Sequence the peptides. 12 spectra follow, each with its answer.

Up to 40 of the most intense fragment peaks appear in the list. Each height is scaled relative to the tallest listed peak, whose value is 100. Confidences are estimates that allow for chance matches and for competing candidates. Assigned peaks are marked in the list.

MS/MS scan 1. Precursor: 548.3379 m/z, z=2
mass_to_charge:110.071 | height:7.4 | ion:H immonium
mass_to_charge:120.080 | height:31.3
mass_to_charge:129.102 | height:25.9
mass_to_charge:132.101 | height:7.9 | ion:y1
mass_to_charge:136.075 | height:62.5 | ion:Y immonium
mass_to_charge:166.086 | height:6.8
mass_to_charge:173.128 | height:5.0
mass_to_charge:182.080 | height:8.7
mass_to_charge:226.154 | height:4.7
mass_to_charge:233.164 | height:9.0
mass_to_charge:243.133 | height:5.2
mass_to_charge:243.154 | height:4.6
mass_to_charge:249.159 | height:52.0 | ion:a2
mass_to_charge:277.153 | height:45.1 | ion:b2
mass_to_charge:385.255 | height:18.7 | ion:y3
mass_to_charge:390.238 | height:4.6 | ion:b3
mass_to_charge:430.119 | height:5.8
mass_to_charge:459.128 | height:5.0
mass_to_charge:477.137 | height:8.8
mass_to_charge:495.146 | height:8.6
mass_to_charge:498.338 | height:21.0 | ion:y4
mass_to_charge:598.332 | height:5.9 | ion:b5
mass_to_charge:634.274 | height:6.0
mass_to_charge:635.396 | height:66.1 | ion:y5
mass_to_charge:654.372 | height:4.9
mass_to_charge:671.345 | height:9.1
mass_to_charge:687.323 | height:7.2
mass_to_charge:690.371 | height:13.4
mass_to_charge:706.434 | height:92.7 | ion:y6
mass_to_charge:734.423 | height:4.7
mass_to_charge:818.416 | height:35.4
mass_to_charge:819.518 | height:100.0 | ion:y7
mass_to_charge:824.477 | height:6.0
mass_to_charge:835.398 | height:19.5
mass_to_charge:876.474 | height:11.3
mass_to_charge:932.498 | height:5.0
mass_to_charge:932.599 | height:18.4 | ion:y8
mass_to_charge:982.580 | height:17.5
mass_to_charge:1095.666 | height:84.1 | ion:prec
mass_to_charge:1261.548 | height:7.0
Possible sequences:
  YLIAHLPRL	99%
Theoretical neutral mass: 1094.6600 Da
Error: +1.1 ppm
Explained intensity: 68%
From protein: Tubulin-specific chaperone E (TBCE, Q15813)
Residues: 271-279
Order not shown by the fragments: P7-R8

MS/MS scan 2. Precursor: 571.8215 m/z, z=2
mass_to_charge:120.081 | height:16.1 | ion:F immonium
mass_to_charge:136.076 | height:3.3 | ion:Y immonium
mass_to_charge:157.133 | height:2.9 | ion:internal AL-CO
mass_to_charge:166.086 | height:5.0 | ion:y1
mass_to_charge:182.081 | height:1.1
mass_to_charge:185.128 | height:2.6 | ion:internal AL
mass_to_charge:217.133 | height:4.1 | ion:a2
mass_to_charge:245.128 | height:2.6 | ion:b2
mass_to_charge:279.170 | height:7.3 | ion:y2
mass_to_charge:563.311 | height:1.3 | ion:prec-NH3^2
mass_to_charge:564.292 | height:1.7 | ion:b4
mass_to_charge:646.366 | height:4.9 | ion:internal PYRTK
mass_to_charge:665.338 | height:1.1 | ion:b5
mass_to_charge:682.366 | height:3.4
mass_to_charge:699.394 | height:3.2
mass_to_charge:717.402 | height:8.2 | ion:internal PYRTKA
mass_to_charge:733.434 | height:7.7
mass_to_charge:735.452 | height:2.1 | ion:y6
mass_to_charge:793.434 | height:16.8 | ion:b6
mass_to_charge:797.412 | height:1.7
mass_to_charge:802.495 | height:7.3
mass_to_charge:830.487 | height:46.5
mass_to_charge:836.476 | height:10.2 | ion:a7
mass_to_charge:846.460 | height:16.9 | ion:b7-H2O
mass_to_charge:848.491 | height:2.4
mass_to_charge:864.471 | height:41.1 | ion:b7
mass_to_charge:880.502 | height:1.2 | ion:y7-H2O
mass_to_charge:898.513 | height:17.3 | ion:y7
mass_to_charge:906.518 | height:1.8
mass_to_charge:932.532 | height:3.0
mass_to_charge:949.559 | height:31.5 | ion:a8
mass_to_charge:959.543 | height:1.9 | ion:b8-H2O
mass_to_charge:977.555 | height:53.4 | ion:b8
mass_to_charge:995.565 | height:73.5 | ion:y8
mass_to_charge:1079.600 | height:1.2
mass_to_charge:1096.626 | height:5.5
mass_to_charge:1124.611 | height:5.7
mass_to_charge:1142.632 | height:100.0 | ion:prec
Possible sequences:
  FPYRTKALF	99%
Theoretical neutral mass: 1141.6284 Da
Error: +0.0 ppm
Explained intensity: 83%
Order not shown by the fragments: none

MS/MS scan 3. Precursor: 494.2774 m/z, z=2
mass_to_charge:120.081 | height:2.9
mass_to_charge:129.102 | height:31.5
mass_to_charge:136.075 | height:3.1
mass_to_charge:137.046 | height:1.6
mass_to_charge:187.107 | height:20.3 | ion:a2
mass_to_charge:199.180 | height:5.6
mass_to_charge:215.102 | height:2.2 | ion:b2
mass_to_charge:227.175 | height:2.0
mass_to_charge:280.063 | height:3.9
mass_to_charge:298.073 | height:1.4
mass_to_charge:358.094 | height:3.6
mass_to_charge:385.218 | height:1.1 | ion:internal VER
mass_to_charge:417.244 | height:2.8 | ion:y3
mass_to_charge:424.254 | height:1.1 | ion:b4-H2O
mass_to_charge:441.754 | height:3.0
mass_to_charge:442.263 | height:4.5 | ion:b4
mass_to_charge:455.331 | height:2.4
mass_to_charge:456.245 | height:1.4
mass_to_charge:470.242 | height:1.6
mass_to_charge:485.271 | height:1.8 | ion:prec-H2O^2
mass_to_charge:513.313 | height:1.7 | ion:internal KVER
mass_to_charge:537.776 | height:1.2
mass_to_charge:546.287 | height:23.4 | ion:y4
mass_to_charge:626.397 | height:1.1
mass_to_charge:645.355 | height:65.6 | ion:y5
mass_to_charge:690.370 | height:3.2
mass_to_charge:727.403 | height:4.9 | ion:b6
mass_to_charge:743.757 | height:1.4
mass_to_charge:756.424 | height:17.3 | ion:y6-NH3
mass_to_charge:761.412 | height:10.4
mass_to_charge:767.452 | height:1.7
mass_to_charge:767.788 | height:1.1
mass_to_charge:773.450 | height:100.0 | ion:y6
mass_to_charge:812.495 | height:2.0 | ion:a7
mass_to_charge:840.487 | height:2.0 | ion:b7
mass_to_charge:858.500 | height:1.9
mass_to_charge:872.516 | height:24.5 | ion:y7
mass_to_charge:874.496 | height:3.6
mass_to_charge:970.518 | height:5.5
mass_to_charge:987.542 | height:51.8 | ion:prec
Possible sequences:
  DVKVERIE	99%
Theoretical neutral mass: 986.5397 Da
Error: +0.6 ppm
Explained intensity: 77%
From protein: Vacuolar protein sorting-associated protein 29 (VPS29, Q9UBQ0)
Residues: 171-178
Order not shown by the fragments: none

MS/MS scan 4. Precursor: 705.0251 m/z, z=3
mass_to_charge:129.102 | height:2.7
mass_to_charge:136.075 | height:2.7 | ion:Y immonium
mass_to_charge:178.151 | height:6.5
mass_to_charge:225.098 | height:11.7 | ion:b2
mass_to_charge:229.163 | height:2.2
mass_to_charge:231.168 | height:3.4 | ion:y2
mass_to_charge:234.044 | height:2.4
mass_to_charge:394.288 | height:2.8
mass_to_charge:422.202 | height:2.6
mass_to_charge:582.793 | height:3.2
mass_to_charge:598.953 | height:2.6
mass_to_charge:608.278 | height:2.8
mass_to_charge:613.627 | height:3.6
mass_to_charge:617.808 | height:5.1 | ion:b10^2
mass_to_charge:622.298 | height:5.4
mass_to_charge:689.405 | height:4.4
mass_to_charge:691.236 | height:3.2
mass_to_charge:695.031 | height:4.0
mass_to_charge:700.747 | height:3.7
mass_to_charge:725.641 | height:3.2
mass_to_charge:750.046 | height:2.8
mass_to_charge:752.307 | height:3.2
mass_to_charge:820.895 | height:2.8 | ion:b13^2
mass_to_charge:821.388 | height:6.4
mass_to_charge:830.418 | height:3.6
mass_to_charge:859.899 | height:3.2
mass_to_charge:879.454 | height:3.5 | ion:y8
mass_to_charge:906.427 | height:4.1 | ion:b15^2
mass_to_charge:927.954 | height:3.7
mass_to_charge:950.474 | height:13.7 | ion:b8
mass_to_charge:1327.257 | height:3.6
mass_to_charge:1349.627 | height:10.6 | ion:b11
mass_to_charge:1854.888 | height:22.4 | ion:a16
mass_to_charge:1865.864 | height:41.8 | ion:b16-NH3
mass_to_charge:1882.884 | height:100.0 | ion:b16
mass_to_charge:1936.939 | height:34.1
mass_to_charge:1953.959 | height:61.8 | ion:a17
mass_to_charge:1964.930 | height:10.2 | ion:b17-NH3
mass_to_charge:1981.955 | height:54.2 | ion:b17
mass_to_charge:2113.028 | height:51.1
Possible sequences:
  SHQKRTPDFHDKYGNAVL	90%
Theoretical neutral mass: 2112.0501 Da
Error: +1.6 ppm
Explained intensity: 68%
From protein: Cytochrome c oxidase subunit 7B, mitochondrial (COX7B, P24311)
Residues: 25-42
Order not shown by the fragments: S1-H2, Q3-D8, F9-H10, K12-Y13, G14-N15

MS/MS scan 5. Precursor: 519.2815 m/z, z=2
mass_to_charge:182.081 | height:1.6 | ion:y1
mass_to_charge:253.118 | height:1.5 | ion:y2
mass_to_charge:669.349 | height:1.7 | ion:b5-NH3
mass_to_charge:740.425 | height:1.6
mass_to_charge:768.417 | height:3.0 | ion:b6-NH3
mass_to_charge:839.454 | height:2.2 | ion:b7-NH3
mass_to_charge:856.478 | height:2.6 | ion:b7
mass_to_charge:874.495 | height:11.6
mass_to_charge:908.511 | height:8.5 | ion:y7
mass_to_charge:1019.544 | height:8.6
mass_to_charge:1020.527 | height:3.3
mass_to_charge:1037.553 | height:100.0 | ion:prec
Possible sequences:
  EMRRLVAY	90%
Theoretical neutral mass: 1036.5488 Da
Error: -0.3 ppm
Explained intensity: 83%
From protein: Class E basic helix-loop-helix protein 22 (BHLHE22, Q8NFJ8)
Residues: 302-309
Order not shown by the fragments: M2-V6

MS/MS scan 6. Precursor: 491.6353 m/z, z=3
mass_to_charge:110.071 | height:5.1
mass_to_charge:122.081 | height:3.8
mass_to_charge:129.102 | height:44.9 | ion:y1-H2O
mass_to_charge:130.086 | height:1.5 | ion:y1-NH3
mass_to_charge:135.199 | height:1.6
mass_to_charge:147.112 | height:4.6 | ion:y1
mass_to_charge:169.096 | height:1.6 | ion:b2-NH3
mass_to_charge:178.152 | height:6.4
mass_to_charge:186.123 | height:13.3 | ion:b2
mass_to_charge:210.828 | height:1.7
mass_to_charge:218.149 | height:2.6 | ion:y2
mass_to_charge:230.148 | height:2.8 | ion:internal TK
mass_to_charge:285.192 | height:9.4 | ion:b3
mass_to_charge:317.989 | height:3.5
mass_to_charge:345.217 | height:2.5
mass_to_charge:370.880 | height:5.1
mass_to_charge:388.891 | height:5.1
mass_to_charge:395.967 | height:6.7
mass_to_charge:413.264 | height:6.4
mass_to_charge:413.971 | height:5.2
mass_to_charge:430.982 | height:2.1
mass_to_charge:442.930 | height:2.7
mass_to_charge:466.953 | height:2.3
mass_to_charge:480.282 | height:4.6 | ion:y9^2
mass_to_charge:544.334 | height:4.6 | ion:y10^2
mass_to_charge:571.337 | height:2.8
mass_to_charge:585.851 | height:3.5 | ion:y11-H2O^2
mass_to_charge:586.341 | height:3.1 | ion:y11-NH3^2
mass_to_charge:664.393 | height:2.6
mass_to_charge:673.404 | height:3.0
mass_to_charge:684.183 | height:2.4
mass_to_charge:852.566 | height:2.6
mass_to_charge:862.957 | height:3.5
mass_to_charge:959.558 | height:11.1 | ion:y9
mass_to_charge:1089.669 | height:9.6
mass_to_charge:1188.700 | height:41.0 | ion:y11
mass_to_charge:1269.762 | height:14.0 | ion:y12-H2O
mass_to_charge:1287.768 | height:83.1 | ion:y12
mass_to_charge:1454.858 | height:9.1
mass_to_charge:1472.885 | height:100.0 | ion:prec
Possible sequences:
  GKVTKSAQKAQKAK	90%
Theoretical neutral mass: 1471.8835 Da
Error: +0.4 ppm
Explained intensity: 78%
Order not shown by the fragments: G1-K2, S6-K12

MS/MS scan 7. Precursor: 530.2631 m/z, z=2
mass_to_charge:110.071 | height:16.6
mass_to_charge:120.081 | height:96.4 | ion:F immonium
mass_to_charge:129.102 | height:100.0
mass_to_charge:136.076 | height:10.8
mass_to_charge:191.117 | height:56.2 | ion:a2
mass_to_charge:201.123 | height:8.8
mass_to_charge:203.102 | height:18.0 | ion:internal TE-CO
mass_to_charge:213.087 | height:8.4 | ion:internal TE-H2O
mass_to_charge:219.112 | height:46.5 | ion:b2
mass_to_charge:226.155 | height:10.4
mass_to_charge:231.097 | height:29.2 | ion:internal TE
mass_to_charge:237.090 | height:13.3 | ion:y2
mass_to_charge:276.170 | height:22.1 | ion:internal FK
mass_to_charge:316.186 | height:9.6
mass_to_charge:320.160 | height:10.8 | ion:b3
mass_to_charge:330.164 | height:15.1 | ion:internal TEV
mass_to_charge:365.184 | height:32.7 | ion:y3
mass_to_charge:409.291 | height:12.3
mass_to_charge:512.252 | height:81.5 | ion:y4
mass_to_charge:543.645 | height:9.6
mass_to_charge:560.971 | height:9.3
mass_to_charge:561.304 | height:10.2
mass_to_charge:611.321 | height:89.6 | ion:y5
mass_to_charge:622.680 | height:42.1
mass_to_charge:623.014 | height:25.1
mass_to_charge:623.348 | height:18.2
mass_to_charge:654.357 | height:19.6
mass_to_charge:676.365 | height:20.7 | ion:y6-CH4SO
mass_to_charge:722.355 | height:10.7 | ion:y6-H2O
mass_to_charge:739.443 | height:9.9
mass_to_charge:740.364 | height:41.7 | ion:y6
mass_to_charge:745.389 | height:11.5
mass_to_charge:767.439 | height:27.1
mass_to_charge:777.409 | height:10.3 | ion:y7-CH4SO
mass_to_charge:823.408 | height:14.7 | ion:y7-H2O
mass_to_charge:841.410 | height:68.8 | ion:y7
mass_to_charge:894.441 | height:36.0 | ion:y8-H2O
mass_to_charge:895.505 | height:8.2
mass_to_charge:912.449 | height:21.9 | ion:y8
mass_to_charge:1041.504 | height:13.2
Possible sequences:
  FATEVFKAM(ox)	99%
Theoretical neutral mass: 1058.5107 Da
Error: +0.9 ppm
Explained intensity: 67%
From protein: Dihydropyrimidine dehydrogenase [NADP(+)] (DPYD, Q12882)
Residues: 158-166
Order not shown by the fragments: A8-M9

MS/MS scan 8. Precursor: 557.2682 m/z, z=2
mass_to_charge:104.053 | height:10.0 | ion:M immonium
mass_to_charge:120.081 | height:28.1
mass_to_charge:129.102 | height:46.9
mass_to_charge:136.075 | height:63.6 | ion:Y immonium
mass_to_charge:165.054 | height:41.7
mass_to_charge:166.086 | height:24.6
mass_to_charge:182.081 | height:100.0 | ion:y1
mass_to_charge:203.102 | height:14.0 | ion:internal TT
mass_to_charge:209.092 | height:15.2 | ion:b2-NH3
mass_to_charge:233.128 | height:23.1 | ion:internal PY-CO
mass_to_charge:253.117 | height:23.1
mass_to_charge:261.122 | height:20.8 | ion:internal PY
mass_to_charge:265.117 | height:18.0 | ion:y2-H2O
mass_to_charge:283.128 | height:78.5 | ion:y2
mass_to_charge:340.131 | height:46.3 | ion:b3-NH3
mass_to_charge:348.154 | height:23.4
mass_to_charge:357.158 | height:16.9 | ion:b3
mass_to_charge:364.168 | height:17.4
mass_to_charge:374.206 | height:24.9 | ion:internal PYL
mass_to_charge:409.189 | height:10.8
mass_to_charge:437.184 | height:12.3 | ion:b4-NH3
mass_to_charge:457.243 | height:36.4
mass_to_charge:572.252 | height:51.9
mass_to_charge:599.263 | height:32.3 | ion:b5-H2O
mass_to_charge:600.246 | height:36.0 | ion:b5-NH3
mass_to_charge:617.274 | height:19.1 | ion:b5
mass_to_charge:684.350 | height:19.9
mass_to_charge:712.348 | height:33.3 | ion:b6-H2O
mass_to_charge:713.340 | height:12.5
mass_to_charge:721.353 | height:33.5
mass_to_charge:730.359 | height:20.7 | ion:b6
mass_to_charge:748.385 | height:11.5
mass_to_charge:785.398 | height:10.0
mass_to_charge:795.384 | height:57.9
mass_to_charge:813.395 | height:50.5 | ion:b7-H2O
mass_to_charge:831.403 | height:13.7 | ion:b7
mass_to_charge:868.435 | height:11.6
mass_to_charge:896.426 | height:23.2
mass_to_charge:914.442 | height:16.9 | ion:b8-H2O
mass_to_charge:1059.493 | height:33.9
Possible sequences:
  QPMPYLTTY	99%
Theoretical neutral mass: 1112.5212 Da
Error: +0.6 ppm
Explained intensity: 56%
From protein: YTH domain-containing family protein 3 (YTHDF3, Q7Z739)
Residues: 82-90
Order not shown by the fragments: Q1-M3, P4-Y5

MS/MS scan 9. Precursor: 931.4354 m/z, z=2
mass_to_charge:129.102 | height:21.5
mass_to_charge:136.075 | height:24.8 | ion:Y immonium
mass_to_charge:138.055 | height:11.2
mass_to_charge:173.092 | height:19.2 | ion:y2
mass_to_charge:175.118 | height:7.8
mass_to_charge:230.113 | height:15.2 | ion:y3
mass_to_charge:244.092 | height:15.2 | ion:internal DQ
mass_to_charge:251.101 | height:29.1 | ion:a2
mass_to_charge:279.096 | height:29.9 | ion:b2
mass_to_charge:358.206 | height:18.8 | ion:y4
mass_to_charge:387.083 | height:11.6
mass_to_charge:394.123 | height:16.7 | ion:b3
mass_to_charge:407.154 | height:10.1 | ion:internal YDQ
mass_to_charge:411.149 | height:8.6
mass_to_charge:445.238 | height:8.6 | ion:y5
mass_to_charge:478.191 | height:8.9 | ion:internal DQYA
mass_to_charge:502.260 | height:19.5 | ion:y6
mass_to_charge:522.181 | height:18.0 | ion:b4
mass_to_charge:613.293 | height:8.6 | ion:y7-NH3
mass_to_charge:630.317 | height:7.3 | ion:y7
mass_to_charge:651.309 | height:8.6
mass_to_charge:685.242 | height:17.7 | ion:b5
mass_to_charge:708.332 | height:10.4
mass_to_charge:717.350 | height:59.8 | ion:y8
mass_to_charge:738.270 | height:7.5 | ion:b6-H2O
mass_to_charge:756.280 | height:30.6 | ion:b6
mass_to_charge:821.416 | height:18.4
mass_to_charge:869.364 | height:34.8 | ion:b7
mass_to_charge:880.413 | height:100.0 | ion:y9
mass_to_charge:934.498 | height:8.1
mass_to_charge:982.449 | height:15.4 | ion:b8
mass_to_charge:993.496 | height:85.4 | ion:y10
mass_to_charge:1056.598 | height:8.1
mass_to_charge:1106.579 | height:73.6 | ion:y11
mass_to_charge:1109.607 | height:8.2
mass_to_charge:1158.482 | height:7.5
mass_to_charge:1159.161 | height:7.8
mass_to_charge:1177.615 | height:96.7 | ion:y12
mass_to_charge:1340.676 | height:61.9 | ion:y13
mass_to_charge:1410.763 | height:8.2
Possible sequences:
  DYDQYALLYSQGSKGPG	99%
Theoretical neutral mass: 1860.8530 Da
Error: +1.7 ppm
Explained intensity: 85%
From protein: Prostaglandin-H2 D-isomerase (PTGDS, P41222)
Residues: 124-140
Order not shown by the fragments: D1-Y2, P16-G17

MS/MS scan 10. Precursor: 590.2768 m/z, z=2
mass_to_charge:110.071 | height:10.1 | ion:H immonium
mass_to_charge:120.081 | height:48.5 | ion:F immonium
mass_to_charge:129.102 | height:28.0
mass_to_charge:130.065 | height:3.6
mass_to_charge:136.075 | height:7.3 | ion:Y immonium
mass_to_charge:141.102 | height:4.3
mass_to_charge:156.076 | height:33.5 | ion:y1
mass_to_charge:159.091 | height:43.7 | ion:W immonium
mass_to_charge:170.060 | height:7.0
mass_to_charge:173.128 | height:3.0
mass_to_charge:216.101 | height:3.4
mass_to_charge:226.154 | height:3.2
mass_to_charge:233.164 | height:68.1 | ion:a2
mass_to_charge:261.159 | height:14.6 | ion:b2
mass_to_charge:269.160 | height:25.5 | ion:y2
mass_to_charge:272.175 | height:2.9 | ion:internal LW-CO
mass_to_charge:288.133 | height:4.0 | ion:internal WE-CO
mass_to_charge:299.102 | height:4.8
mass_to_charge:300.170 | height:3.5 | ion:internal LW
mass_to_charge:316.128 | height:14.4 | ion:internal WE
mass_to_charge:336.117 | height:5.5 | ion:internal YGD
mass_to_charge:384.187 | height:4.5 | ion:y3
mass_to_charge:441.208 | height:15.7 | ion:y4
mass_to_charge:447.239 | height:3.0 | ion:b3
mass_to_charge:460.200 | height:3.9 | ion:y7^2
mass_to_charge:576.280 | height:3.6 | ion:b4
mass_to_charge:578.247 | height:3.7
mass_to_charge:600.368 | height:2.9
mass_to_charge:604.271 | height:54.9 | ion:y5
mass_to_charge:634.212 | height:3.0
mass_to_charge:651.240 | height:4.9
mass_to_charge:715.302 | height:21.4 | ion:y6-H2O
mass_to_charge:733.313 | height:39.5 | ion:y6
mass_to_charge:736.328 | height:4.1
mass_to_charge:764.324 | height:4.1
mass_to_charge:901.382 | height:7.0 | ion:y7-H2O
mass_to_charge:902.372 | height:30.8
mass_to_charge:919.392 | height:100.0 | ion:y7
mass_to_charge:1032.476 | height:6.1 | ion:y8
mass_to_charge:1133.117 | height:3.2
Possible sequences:
  FLWEYGDLH	99%
Theoretical neutral mass: 1178.5397 Da
Error: -0.5 ppm
Explained intensity: 83%
From protein: 5'-3' exonuclease PLD3 (PLD3, Q8IV08)
Residues: 58-66
Order not shown by the fragments: none

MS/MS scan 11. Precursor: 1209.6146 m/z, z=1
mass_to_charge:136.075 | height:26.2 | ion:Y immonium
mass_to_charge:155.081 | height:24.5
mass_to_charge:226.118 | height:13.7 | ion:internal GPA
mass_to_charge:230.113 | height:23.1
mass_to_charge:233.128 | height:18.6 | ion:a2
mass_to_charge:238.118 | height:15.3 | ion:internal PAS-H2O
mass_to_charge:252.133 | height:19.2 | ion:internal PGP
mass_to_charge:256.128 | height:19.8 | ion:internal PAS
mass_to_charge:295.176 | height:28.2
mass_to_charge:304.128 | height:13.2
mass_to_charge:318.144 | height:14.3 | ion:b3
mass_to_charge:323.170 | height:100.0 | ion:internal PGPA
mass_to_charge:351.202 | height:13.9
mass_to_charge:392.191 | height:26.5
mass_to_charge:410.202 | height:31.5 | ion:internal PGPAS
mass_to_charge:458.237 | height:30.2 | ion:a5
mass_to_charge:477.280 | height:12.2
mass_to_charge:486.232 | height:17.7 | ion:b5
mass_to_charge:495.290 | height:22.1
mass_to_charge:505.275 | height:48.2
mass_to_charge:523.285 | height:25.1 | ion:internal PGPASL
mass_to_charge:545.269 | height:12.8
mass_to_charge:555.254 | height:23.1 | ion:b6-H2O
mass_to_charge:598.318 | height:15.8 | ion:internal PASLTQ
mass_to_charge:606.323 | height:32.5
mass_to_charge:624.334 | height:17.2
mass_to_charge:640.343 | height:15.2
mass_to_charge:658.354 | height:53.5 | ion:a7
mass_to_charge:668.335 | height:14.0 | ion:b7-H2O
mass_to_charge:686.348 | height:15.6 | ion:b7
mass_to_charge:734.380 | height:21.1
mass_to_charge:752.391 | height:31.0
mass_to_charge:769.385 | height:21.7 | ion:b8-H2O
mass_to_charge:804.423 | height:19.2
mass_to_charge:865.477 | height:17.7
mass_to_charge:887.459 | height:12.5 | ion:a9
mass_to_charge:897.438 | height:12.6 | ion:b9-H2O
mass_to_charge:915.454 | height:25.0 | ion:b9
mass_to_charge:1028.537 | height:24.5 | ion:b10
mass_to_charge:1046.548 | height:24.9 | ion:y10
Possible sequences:
  YPGPASLTQIY	99%
Theoretical neutral mass: 1208.6077 Da
Error: -0.3 ppm
Explained intensity: 60%
From protein: Cytoplasmic dynein 1 heavy chain 1 (DYNC1H1, Q14204)
Residues: 2738-2748
Order not shown by the fragments: P2-G3, P4-A5, S6-L7, T8-Q9

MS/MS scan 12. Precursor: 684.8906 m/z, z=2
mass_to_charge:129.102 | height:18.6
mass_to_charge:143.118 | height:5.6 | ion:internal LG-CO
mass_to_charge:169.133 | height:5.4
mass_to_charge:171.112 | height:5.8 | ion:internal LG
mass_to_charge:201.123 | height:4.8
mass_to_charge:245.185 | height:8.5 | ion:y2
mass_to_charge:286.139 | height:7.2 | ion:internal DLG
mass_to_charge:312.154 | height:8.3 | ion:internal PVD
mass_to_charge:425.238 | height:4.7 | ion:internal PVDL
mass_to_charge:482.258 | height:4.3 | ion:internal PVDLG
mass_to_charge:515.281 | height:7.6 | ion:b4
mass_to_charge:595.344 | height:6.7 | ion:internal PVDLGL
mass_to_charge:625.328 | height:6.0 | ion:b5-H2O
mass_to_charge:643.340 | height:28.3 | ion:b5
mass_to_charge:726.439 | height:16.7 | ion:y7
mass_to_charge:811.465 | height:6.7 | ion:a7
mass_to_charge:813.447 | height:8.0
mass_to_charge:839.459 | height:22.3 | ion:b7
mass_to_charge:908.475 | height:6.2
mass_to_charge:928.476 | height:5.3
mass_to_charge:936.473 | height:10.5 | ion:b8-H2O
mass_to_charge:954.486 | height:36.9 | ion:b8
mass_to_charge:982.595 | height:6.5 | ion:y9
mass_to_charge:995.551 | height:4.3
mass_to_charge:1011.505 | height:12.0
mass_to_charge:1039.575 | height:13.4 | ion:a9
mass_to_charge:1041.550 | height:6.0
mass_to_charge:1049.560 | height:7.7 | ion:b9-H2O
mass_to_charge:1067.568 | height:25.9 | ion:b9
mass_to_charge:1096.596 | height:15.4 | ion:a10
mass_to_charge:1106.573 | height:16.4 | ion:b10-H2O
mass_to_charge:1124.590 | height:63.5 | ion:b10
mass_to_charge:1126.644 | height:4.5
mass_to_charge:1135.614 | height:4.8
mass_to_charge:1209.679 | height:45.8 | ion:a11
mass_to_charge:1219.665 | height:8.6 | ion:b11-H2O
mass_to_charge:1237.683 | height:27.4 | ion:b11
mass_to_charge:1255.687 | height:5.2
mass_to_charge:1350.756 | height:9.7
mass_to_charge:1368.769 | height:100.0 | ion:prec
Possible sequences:
  (ac)-SEKKQPVDLGLL	90%
  SEK(ac)KQPVDLGLL	5%
The fragments leave the site open.
Theoretical neutral mass: 1367.7660 Da
Error: +0.4 ppm
Explained intensity: 84%
From protein: 26S proteasome complex subunit SEM1 (SEM1, P60896)
Residues: 2-13
Order not shown by the fragments: S1-K3, P6-V7

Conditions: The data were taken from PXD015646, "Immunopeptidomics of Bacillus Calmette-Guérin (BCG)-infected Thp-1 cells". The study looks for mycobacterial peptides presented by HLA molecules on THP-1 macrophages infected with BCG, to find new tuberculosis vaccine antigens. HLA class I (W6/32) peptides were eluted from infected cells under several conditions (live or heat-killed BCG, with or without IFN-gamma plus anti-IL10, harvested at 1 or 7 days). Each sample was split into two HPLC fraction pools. Was there a digestion step? No, the peptides were measured without protease treatment. What were the spectra measured on? Orbitrap Fusion Lumos.